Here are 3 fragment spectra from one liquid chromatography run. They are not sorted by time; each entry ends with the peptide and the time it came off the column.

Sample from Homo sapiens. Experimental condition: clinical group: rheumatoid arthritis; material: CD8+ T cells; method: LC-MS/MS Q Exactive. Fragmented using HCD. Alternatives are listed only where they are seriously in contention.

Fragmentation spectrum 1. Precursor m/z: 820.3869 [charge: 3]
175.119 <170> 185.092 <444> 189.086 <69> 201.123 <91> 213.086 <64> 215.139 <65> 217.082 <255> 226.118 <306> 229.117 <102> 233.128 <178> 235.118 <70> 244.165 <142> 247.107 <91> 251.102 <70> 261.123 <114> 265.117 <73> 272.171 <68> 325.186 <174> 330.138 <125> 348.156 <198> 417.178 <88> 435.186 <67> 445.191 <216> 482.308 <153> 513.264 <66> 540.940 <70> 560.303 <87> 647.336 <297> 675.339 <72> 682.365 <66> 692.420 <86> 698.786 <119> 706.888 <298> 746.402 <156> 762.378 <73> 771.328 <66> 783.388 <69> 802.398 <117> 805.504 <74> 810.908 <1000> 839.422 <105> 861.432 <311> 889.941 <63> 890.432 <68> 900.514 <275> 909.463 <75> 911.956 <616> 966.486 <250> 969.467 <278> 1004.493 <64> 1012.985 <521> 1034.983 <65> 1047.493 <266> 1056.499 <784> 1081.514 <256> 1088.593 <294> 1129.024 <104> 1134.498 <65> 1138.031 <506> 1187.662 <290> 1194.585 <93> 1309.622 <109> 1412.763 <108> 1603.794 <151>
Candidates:
1. SPYSSDTTPC(cam)C(cam)FAYIARPLPR, almost certain, 99%
Fragment ions: 175.12 = y1; 272.17 = y2; 482.31 = y4; 682.37 = y11^2+; 762.38 = y12^2+; 810.91 = y13^2+; 861.43 = y14^2+; 911.96 = y15^2+; 969.47 = y16^2+; 1012.99 = y17^2+; 1056.50 = y18^2+; 1138.03 = y19^2+; 185.09 = b2; 348.16 = b3; 435.19 = b4; 692.42 = y6-NH3; 805.50 = y7-NH3; 1603.79 = y13-NH3; 802.40 = y13-NH3^2+; 1047.49 = y18-H2O^2+; 1129.02 = y19-H2O^2+; 417.18 = b4-H2O; 1134.50 = b20-NH3^2+; 189.09 = int. DT-CO; 217.08 = int. DT; 233.13 = int. PY-CO; 251.10 = int. YS; 261.12 = int. PY
tR = 59.6 min

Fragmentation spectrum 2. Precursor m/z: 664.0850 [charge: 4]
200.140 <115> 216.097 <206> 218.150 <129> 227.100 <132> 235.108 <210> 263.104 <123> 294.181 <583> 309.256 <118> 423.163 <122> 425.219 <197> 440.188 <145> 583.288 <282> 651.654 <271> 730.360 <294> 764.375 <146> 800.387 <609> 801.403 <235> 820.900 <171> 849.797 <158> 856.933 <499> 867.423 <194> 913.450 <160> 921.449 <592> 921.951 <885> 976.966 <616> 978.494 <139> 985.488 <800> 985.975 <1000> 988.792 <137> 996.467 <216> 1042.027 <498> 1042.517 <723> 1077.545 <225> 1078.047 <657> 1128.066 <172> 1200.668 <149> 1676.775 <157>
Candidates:
1. IGNNTAIQEIFNRVSEHFSAMFK, almost certain, 99%
Fragment ions: 294.18 = y2; 425.22 = y3; 583.29 = y5; 730.36 = y6; 867.42 = y7; 996.47 = y8; 800.39 = y13^2+; 856.93 = y14^2+; 921.45 = y15^2+; 985.49 = y16^2+; 1042.03 = y17^2+; 1077.55 = y18^2+; 1128.07 = y19^2+; 976.97 = y16-NH3^2+; 216.10 = int. NT; 235.11 = int. FS; 921.95 = y15^2+ M+1
tR = 101.0 min

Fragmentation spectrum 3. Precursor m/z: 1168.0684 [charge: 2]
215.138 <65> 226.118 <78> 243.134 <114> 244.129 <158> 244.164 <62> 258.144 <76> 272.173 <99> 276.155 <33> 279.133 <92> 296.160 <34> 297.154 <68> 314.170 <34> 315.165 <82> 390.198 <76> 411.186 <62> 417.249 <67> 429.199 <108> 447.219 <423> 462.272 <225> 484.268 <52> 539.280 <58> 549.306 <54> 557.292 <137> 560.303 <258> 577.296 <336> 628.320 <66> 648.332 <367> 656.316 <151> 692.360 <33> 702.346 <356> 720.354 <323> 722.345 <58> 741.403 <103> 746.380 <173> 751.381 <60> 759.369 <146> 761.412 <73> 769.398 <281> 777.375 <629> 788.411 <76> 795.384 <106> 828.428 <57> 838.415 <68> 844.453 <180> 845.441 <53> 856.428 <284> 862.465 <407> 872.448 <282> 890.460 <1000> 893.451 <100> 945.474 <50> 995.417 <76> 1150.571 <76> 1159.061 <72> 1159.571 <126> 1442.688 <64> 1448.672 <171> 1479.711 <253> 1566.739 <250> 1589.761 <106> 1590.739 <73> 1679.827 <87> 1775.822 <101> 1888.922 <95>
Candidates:
1. KEGFGHLSPTGTTEFWLGNEK, almost certain, 99%
Fragment ions: 276.16 = y2; 390.20 = y3; 447.22 = y4; 560.30 = y5; 746.38 = y6; 893.45 = y7; 1479.71 = y13; 1566.74 = y14; 1679.83 = y15; 258.14 = b2; 315.17 = b3; 656.32 = b6; 769.40 = b7; 856.43 = b8; 1442.69 = b14; 1589.76 = b15; 795.38 = b15^2+; 1775.82 = b16; 1888.92 = b17; 297.15 = b3-H2O; 751.38 = b7-H2O; 838.42 = b8-H2O; 628.32 = a6; 741.40 = a7; 1159.06 = prec-H2O^2+; 1159.57 = prec-H2O^2+ M+1
tR = 55.7 min